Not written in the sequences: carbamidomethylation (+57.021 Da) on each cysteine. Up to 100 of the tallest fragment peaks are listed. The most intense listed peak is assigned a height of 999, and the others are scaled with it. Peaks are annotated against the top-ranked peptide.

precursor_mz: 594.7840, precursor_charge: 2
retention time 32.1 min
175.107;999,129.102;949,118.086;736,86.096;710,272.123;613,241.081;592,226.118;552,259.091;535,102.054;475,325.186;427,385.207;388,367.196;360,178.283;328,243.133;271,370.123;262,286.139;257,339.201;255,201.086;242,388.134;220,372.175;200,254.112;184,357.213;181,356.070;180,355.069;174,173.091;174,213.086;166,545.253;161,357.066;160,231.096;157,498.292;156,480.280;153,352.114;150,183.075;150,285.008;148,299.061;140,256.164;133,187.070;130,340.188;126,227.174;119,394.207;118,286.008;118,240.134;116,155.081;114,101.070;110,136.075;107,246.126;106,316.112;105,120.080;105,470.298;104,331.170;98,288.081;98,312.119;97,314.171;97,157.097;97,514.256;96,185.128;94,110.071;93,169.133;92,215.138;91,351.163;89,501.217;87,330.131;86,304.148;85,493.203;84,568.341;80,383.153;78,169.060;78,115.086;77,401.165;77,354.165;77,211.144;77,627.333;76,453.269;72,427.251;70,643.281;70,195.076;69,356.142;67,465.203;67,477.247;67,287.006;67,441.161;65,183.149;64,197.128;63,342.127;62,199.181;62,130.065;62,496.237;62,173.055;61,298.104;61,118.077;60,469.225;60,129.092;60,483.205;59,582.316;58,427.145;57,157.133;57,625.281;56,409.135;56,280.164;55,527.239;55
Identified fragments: y2 175.107, y1 118.086, L/I immonium 86.096, b3 272.123, a1 102.054, b4 385.207, b4-H2O 367.196, int EEE-H2O 370.123, y3-H2O 286.139, b2 201.086, int EEE 388.134, int LEE 372.175, b3-H2O 254.112, a4 357.213, a2 173.091, b5 498.292, b5-H2O 480.280, b2-H2O 183.075, int AAL 256.164, int EEG 316.112, a5 470.298, y2-H2O 157.097, int LEEE 501.217, y3 304.148, int LEE-H2O 354.165, b6 627.333, int ALLE 427.251, int EEG-H2O 298.104
Peptide call: EAALLEEEEGV (high)
Mods: none
Elemental formula: C50H81N11O22
Theoretical neutral mass: 1187.5558 Da
Precursor mass error: -1.9 ppm
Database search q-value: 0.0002
Neutral mass: 1187.553 Da

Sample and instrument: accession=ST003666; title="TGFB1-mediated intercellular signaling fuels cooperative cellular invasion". This sample is of Homo sapiens origin. The study asks how leader and follower cell subpopulations, isolated from a collectively invading cancer cell population by image-guided selection (SaGA), communicate during cooperative invasion. Conditioned media from the two subpopulations were compared by label-free proteomics to define differences in their secreted proteins. Conditions of this sample: material: conditioned medium; strain: leader subpopulation. Proteins were cut into peptides with trypsin. Peptides were fragmented with HCD and the spectra were recorded on Thermo Orbitrap Fusion Lumos Tribrid.